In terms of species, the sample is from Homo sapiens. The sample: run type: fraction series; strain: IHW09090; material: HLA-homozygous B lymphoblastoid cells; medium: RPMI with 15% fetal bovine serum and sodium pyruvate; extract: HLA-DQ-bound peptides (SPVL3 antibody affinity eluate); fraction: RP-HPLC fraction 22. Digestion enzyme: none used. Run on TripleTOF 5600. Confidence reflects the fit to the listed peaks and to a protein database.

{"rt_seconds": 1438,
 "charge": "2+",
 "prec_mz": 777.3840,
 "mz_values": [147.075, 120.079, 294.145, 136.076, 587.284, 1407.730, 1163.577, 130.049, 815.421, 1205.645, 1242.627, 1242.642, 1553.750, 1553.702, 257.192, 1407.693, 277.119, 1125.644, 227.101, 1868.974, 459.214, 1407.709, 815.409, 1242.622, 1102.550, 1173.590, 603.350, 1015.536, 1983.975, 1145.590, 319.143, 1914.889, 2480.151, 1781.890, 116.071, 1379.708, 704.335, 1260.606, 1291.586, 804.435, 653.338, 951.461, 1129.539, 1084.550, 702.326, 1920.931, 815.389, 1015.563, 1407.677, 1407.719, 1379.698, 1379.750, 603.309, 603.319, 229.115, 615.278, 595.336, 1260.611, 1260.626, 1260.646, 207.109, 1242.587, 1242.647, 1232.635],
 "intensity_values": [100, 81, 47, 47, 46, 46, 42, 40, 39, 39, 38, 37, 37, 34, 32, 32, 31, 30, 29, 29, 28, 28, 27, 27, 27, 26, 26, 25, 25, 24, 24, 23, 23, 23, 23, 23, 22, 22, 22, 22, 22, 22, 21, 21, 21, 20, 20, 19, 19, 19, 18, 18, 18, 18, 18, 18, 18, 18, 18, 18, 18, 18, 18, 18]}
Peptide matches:
* IDAFRPDLSSASFQ, probability 99%
PTMs: none
Chemical formula: C69H104N18O23
Explained intensity: 37%
Bond coverage: 8 of 13
Protein match: TNF receptor-associated factor 1 (TRAF1, Q13077)
Taxon: Homo sapiens
Explained peaks: 147.075 y1, 294.145 y2, 229.115 b2, 603.319 b5, 815.409 b7, 1015.536 b9, 1102.550 b10, 1173.590 b11, 1260.626 b12, 1407.693 b13, 704.335 b13++, 130.049 y1-NH3, 277.119 y2-NH3, 1084.550 b10-H2O, 1242.622 b12-H2O, 1145.590 a11, 1232.635 a12, 1379.698 a13, 1553.750 precursor, 120.079 F immonium